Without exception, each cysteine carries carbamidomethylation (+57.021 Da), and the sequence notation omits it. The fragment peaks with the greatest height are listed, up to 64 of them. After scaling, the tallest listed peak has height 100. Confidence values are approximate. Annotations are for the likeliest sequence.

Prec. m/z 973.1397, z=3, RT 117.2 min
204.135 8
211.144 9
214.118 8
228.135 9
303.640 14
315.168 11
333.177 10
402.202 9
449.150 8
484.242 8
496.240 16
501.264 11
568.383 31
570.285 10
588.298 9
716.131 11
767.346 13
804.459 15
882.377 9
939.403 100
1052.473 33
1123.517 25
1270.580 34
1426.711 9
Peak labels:
y2	204.135
y3	333.177
y4	496.240
y7	767.346
y8	882.377
y9	939.403
y10	1052.473
y11	1123.517
y12	1270.580
y14	1426.711
b4	402.202
b5	501.264
b6	588.298
y3-H2O	315.168
b5-NH3	484.242
b6-H2O	570.285
internal-PL	211.144
internal-NV	214.118
internal-IN	228.135
Rank 1: SSINVSPLFETSQTGVFAIGDAAEYEGK, fairly high, 90%
PTMs: none; Elemental formula: C129H197N31O46; Theoretical neutral mass: 2916.4029 Da; Precursor error: -1.9 ppm; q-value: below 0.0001; Residues the ladder does not order: S1-N4, P7-T14, G15-V16, A22-E24, G27-K28

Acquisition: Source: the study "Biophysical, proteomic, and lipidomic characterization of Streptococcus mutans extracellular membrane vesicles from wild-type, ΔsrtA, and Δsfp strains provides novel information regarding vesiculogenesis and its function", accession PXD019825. The sample was sourced from Streptococcus mutans serotype C. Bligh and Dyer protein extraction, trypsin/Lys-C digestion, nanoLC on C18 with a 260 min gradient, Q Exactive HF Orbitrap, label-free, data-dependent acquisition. Sample conditions: material: cytoplasmic membrane; medium: Terleckyj defined medium; genotype: sfp deletion. The digest was prepared with trypsin. Measured on Q Exactive HF.